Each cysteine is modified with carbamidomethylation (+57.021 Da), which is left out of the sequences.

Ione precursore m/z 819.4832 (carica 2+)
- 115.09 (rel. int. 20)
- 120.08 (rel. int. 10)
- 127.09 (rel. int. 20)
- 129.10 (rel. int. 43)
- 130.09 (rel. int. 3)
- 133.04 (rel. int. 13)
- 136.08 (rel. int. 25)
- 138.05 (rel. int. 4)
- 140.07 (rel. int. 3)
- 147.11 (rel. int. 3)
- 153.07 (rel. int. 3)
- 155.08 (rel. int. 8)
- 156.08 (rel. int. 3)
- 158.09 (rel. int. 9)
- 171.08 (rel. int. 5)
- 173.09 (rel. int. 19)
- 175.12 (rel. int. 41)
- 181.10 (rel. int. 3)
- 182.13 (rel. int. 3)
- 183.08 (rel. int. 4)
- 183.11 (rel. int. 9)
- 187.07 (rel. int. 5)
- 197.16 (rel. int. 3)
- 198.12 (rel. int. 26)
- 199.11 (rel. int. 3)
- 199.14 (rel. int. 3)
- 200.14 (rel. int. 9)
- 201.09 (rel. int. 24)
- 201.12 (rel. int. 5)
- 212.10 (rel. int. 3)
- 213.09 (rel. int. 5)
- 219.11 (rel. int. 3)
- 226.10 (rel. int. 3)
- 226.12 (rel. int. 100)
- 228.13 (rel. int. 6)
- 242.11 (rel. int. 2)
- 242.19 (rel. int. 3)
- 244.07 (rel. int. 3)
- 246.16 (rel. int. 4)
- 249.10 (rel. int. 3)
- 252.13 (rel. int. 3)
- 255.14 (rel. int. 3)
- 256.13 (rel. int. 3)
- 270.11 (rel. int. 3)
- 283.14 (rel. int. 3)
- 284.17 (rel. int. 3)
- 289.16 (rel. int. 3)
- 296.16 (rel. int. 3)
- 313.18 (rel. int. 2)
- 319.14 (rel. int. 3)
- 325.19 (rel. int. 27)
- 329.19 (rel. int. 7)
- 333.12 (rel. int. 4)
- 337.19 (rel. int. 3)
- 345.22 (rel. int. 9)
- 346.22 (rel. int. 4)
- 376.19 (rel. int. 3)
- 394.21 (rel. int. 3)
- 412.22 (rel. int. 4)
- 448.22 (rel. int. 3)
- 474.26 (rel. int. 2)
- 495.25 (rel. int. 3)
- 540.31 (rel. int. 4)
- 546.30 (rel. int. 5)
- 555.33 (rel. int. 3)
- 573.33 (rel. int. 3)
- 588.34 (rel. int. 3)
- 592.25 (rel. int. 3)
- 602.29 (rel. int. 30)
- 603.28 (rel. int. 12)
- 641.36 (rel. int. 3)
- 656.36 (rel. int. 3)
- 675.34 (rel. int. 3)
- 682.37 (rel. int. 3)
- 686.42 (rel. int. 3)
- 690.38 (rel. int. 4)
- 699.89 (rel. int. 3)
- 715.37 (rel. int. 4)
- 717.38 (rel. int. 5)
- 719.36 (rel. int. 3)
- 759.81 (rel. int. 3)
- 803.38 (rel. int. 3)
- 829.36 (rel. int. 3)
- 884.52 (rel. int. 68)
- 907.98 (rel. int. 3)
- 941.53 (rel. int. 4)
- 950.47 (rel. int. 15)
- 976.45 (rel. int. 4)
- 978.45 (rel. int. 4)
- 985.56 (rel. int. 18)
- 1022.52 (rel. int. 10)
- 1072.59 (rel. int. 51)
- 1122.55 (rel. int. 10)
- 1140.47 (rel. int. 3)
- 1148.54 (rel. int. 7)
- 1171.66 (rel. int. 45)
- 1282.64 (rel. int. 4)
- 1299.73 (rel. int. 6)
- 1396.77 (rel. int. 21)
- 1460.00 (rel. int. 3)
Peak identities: 175.12: y1 +R, 246.16: y2 +A, 345.22: y3 +V, 474.26: y4 +E, 573.33: y5 +V, 686.42: y6 +L, 884.52: y8 +PT, 985.56: y9 +T, 1072.59: y10 +S, 1171.66: y11 +V, 1299.73: y12 +Q, 1396.77: y13 +P, 242.19: b2 +KL, 158.09: y1-17, 555.33: y5-18, 641.36: y12-18(2+), 690.38: y13-17(2+), 325.19: PQV internal, 412.22: PQVS internal
Match: KLPQVSTPTLVEVAR
Confidence in the match: near certain, 99%
PTMs: none | Mass error: +0.4 ppm | Cleavages seen: 12 of 14 | Neutral mass: 1636.952 Da | Residues whose order the peaks leave open: K1-L2, P8-T9

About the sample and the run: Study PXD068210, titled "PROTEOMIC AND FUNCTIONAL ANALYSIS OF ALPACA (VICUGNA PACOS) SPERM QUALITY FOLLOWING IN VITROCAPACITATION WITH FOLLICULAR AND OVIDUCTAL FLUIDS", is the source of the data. The sample was prepared from Vicugna pacos. Conditions of this sample: material: follicular fluid; time: preovulatory (7-9 mm follicles). Proteins were subjected to digestion with trypsin. MS/MS on Q Exactive, fragmentation by HCD.